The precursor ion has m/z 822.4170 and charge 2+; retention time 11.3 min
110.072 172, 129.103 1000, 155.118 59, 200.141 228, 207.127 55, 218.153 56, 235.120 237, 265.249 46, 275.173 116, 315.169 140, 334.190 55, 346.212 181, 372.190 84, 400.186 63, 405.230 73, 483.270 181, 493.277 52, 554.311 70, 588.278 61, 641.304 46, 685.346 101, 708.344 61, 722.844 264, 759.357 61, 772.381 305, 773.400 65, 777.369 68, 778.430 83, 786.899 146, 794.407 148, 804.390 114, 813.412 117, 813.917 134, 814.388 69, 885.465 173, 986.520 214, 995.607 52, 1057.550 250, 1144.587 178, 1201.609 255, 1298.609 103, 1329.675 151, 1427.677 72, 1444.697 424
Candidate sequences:
- AKN[+0.9840]GAGSATLSMAHAGAK 99%
Mods: deamidation on N3
Molecular formula: C67H114N22O24S
Calculated mass: 1642.8097 Da
Precursor error: +5.9 ppm
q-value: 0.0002
Protein: Malate dehydrogenase, mitochondrial (MDH1, P17505)
Location: 234-251
Protein's organism: Saccharomyces cerevisiae
Precursor neutral mass: 1642.819 Da
What each peak is:
y2+ 218.15
y3+ 275.17
y4+ 346.21
y5+ 483.27
y6+ 554.31
y7+ 685.35
y8+ 772.38
y9+ 885.47
y10+ 986.52
y11+ 1057.55
y12+ 1144.59
y13+ 1201.61
y15+ 1329.68
y16+ 1444.70
y16++ 722.84
y17++ 786.90
b2+ 200.14
b3+ 315.17
b4+ 372.19
b9+ 759.36
b14+ 1298.61
y1-H2O+ 129.10
y16-NH3+ 1427.68
b14-NH3++ 641.30
p-H2O++ 813.41
p-NH3++ 813.92
immonium H 110.07

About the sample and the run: Organism: Saccharomyces cerevisiae. Conditions of this sample: material: mitochondria; genotype: fmp40 deletion; method: Orbitrap Exploris 480, DDA positive mode. The protease here was trypsin. For these spectra the fragmentation method was HCD.